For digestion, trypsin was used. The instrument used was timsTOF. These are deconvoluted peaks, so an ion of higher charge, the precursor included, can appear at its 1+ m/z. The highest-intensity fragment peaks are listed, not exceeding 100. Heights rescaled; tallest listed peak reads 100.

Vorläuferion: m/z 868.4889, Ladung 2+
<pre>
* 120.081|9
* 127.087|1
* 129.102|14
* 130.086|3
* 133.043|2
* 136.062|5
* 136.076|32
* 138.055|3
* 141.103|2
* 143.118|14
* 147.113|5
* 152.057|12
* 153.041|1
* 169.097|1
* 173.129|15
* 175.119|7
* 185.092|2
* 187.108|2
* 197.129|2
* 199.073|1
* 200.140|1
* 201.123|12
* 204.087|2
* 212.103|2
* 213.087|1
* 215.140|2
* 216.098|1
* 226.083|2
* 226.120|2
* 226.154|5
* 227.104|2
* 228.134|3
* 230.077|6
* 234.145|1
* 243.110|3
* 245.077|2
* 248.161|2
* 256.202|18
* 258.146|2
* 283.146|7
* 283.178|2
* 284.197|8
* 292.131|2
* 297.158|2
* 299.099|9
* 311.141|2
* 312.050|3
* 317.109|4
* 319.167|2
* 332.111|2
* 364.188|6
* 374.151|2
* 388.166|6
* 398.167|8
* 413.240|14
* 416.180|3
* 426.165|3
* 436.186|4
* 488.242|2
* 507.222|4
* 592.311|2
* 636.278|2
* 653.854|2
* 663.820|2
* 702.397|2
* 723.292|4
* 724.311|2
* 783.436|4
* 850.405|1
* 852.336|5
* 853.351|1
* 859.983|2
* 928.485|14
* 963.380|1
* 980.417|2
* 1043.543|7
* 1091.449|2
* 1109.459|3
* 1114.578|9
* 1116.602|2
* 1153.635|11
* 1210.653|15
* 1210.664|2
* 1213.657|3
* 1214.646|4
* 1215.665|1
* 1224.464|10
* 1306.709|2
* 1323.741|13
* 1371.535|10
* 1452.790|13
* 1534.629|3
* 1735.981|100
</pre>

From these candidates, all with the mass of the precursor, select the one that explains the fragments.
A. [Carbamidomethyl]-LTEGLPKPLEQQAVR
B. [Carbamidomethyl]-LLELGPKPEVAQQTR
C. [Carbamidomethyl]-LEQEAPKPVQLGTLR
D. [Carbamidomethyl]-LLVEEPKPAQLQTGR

The answer is B. Tally of matched b and y ions: 2 for A, 9 for B, 2 for C and 5 for D.

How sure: fairly confident
Peaks accounted for:
143.118 a(1)
175.119 y(1)
256.202 a(2)
283.178 internal-GPK
284.197 b(2)
413.240 b(3)
653.854 y(12)-NH3(2+)
783.436 y(14)(2+)
859.983 parent-NH3(2+)
928.485 y(8)
1153.635 y(10)
1210.653 y(11)
1306.709 y(12)-NH3
1323.741 y(12)
1452.790 y(13)
1735.981 parent